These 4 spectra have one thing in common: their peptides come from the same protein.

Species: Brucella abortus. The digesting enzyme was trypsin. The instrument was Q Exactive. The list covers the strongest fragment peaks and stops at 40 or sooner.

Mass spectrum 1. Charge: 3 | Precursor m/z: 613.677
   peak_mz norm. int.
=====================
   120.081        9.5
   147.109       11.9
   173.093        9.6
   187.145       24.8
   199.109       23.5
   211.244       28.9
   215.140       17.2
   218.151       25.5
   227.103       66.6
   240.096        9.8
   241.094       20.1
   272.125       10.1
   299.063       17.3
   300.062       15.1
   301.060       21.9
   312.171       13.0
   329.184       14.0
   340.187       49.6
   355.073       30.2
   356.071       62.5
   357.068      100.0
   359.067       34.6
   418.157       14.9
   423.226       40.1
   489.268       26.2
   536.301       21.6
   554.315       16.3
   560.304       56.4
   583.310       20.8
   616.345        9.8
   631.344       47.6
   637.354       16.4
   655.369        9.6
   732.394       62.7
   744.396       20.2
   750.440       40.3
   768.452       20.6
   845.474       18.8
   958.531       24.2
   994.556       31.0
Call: LPEITLTPELTAAAAEAK
Match confidence: firm
Annotation: 218.15 (y2), 272.13 (int(AAE)), 329.18 (y3-H2O), 340.19 (b3), 489.27 (y5), 554.32 (b5), 560.30 (y6), 583.31 (int(PELTAA)), 631.34 (y7), 655.37 (int(PEITLT)), 732.39 (y8), 750.44 (b7-H2O), 768.45 (b7), 845.47 (y9), 994.56 (b9)

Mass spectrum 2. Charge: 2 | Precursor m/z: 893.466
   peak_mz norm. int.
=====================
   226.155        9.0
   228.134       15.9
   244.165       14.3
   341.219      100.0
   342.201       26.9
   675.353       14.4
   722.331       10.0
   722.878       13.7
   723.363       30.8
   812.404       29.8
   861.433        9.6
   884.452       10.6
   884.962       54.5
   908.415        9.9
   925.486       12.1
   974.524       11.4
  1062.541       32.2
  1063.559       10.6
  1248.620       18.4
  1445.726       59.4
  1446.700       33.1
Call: LNNPVWHIHYGNPPK
Match confidence: firm
Annotation: 226.16 (y2-H2O), 228.13 (b2), 244.17 (y2), 341.22 (y3), 675.35 (y6), 722.88 (y12++), 723.36 (b12++), 812.40 (y7), 861.43 (b7), 884.45 (precursor-H2O++), 884.96 (precursor-NH3++), 925.49 (y8), 974.52 (b8), 1062.54 (y9), 1248.62 (y10), 1445.73 (b12)

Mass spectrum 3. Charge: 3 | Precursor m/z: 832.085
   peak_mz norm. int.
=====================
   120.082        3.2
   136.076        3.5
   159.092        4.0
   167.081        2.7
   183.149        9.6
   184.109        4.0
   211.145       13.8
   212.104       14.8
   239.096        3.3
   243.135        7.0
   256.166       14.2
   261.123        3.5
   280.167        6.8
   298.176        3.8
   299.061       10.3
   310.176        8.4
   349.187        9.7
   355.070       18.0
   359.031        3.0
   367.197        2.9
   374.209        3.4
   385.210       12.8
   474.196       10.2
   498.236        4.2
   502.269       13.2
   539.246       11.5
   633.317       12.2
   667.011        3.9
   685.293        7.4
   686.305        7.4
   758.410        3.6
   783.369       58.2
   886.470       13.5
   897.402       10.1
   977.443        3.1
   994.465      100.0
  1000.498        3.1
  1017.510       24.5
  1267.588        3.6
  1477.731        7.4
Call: AALEPYLQMPLSSVPNPFGGDYK
Match confidence: firm
Annotation: 120.08 (imm(F)), 136.08 (imm(Y)), 183.15 (int(PL-CO)), 184.11 (int(PN-CO)), 211.15 (int(PL)), 212.10 (int(PN)), 243.14 (int(LE)), 256.17 (b3), 261.12 (y5-H2O++), 280.17 (int(PLS-H2O)), 298.18 (int(PLS)), 310.18 (y2), 367.20 (b4-H2O), 374.21 (int(PYL)), 385.21 (b4), 474.20 (int(PFGGD)), 502.27 (int(PYLQ)), 539.25 (y5), 758.41 (b7), 783.37 (y7), 886.47 (b8), 897.40 (y8), 977.44 (y9-NH3), 994.47 (y9), 1017.51 (b9), 1267.59 (y12), 1477.73 (y14)

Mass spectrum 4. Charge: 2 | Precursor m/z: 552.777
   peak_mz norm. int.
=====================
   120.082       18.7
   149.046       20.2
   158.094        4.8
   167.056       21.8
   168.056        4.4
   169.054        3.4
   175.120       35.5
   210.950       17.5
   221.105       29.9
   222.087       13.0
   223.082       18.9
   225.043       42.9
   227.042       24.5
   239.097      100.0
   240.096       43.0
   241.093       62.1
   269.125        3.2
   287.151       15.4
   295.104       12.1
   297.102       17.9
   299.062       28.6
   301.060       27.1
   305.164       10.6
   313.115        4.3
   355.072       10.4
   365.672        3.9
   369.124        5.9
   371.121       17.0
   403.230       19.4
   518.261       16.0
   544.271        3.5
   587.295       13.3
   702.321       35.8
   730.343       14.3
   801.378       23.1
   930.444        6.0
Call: FRAPDDVER
Match confidence: firm
Annotation: 120.08 (imm(F)), 158.09 (y1-NH3), 175.12 (y1), 287.15 (b2-NH3), 365.67 (y6++), 403.23 (y3), 518.26 (y4), 587.30 (b5), 702.32 (b6), 730.34 (y6)

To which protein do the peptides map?
Lysine--tRNA ligase (lysS, Q578R8).

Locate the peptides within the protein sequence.
LPEITLTPELTAAAAEAK (6-23), AALEPYLQMPLSSVPNPFGGDYK (109-131), LNNPVWHIHYGNPPK (368-382), FRAPDDVER (447-455).

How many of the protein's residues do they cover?
12% of the sequence (65 out of 551 residues).